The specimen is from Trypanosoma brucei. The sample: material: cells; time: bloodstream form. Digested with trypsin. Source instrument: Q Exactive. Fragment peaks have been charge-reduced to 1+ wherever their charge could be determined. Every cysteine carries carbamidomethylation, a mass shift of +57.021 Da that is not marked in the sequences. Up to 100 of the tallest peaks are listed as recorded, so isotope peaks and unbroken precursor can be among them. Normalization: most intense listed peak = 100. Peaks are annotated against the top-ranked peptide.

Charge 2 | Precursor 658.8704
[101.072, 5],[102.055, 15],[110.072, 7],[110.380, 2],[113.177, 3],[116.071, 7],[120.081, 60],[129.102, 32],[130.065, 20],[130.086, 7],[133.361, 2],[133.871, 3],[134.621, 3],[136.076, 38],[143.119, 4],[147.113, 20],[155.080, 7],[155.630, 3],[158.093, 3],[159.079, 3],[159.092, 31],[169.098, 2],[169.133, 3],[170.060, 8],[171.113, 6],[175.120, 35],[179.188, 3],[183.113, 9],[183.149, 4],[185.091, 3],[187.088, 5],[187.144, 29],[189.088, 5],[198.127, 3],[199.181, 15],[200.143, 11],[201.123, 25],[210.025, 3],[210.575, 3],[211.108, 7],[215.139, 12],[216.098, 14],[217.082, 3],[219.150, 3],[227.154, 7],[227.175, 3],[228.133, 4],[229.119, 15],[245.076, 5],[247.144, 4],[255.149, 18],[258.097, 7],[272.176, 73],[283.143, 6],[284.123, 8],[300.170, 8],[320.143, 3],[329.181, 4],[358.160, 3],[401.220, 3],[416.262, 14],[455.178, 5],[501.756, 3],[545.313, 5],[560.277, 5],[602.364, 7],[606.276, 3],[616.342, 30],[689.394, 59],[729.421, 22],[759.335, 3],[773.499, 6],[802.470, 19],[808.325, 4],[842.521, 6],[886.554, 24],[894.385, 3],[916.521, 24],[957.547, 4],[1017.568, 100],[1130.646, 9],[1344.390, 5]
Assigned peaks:
175.12  y1
416.26  y3
602.36  y5
689.39  y6
802.47  y7
916.52  y8
1017.57  y9
1130.65  y10
300.17  b2
401.22  b3
158.09  y1-NH3
272.18  a2
329.18  internal ITN
101.07  Imm-Q
159.09  Imm-W
Possible identities:
* WITNISSVLQR | 0.99
PTMs: none | Elemental formula: C59H97N17O17 | Precursor error: +1.1 ppm | Share of listed intensity explained: 39% | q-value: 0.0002 | Source protein: Nucleoporin (Tb07.22O10.260, Q57XP4) | Residues: 295-305 | Protein's organism: Trypanosoma brucei | Order not fixed by the main ion series: S7-V8, L9-Q10